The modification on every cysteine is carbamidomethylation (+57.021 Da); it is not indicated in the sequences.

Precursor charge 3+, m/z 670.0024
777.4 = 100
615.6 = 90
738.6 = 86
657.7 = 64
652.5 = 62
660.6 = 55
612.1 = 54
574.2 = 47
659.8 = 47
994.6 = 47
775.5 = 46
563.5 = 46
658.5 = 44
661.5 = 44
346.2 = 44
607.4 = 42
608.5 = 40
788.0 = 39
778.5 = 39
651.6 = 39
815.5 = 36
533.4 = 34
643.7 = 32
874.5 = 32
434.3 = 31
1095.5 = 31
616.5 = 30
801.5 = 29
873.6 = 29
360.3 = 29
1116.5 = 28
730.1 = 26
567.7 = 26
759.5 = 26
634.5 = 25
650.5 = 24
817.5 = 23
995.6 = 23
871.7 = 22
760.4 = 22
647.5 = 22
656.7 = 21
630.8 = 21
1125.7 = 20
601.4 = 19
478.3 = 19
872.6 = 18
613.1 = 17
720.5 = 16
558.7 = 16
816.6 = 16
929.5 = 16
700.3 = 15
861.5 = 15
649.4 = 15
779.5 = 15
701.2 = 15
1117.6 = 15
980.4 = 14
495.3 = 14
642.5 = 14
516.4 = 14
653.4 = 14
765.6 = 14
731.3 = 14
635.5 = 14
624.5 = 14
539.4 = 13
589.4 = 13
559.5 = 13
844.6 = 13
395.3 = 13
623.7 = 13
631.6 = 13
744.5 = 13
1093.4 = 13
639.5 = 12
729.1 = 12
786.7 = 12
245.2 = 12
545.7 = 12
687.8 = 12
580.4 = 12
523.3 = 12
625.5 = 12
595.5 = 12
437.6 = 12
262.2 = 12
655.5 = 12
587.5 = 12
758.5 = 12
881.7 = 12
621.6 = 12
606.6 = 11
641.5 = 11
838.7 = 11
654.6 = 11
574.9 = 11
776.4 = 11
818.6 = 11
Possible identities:
#1 FNSAITNLGN[Deamidated]TVNNLTSAR [95%]
Modified residues: deamidation on N10 | Molecular formula: C84H138N26O31 | Calculated mass: 2007.0021 Da | Precursor error: -8.3 ppm | Matched intensity: 15% | Bond coverage: 7 of 18 | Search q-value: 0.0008 | Precursor neutral mass: 2006.985 Da
Peaks accounted for: 434.3 [y4]; 775.5 [y7 +NNL]; 874.5 [y8 +V]; 574.2 [y11^2+ +GN[Deamidated]T]; 738.6 [y14^2+ +TNL]; 262.2 [b2 +FN]; 533.4 [b5 +SAI]; 861.5 [b8 +TNL]; 788.0 [b15^2+]; 838.7 [b16^2+ +T]; 758.5 [y7-NH3]; 776.4 [y7 iso1]

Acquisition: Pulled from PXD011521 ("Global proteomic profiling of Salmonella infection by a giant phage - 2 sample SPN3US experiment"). Proteins were proteolysed with trypsin. The data come from LTQ Orbitrap Velos. MS2 resolution: low (0.5 m/z tolerance).